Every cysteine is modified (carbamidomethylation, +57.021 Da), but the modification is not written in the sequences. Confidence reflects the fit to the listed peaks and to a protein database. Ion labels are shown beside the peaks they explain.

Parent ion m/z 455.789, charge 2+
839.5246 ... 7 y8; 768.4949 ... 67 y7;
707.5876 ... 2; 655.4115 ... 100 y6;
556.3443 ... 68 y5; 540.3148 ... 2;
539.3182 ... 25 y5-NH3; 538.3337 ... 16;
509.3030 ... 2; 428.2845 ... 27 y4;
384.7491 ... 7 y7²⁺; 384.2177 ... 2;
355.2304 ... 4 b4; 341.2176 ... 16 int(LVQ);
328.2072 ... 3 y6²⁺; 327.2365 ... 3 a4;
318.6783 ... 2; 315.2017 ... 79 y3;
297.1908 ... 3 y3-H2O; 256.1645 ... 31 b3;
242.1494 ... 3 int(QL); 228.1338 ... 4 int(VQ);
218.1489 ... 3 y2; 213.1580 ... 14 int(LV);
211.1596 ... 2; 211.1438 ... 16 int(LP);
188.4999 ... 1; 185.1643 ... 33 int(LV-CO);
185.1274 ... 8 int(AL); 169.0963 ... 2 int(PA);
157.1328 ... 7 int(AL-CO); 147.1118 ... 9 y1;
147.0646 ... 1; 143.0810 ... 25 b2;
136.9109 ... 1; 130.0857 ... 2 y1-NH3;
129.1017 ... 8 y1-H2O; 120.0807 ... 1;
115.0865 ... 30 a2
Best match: AALVQLPAK (0.99)
Mods: none
Monoisotopic mass: 909.5648 Da
Matched intensity: 95%
Bond coverage: 8 of 8
Source protein: Phospholipase A and acyltransferase 5 (PLAAT5, Q96KN8)
Taxon: Homo sapiens

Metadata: Sampled organism(s): Homo sapiens. Spectra were acquired by HCD fragmentation.